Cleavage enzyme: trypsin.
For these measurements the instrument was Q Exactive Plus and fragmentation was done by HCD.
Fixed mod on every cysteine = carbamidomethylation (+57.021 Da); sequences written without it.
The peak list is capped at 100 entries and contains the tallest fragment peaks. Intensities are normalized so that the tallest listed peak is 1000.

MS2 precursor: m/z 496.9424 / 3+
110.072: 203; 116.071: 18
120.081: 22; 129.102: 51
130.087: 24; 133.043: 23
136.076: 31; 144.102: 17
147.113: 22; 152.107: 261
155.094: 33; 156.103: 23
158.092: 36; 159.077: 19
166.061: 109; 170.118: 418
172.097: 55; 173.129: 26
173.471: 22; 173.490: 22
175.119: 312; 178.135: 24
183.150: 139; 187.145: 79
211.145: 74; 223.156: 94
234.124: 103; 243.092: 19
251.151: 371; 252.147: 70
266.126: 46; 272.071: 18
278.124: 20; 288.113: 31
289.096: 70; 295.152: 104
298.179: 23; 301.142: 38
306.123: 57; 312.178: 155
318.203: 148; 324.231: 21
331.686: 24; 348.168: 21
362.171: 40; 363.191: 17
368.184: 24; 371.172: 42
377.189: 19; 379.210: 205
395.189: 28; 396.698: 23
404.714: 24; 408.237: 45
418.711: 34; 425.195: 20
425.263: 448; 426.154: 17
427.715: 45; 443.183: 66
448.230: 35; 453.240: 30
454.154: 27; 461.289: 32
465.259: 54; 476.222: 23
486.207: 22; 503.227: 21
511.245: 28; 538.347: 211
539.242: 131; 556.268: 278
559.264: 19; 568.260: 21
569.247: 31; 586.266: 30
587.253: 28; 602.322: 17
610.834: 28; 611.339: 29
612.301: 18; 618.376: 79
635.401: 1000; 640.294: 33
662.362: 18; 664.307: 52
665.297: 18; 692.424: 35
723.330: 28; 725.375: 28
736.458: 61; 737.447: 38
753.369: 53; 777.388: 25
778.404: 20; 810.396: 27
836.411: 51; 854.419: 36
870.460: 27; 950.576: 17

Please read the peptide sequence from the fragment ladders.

The precursor's neutral mass is 1487.805 Da, given m/z 496.9424 and charge 3+.

The y ladder begins at 19.018 (water plus a proton) and is read from the C-terminus:
y1 175.119: +156.101 = R
y2 312.178: +137.059 = H
y3 425.263: +113.085 = L/I
y4 538.347: +113.084 = L/I
y5 635.401: +97.054 = P
y ion 950.576: +315.175 = a stretch of undetermined residues
Interval from the last y ion to the full peptide (MH+): 538.24 = a stretch of undetermined residues

For the b series, read from the N-terminus and start from a proton (1.007):
b2 251.151: +250.144 = a gap (could be H + L/I, in either order)
b3 379.210: +128.059 = Q
b4 539.242: +160.032 = C(+57.02)
b ion 753.369: +214.127 = a gap (could be L/I + T, in either order)
b ion 854.419: +101.050 = T

Putting the steps together: [250.144]QC[214.127]TPLLHR. This is not a full sequence. I and L are not distinguished.

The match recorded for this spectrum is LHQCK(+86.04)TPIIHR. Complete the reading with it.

LH accounts for the 250.144 gap (calc. 250.143).
K(+86.04) accounts for the 214.127 gap (calc. 214.132).
Whole peptide: calculated 1487.803 Da, measured 1487.805.

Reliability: very likely
Peak annotations:
- 110.07: imm H
- 133.04: imm C(cam)
- 158.09: y1-NH3
- 175.12: y1
- 183.15: internal-PI-CO
- 211.15: internal-PI
- 223.16: a2
- 251.15: b2
- 266.13: internal-HQ
- 289.10: internal-QC
- 295.15: y2-NH3
- 312.18: y2
- 318.20: y5++
- 324.23: internal-PII
- 368.18: b5-H2O++
- 377.19: b5++
- 379.21: b3
- 408.24: y3-NH3
- 418.71: b6-H2O++
- 425.26: y3
- 426.15: internal-HQC
- 427.72: b6++
- 461.29: internal-PIIH
- 476.22: internal-CK(+86.04)T
- 503.23: internal-QCK(+86.04)
- 511.25: a4
- 538.35: y4
- 539.24: b4
- 610.83: y9-H2O++
- 611.34: y9-H2O++ isotope
- 618.38: y5-NH3
- 635.40: y5
- 725.38: a5
- 753.37: b5
- 836.41: b6-H2O
- 854.42: b6
- 950.58: y7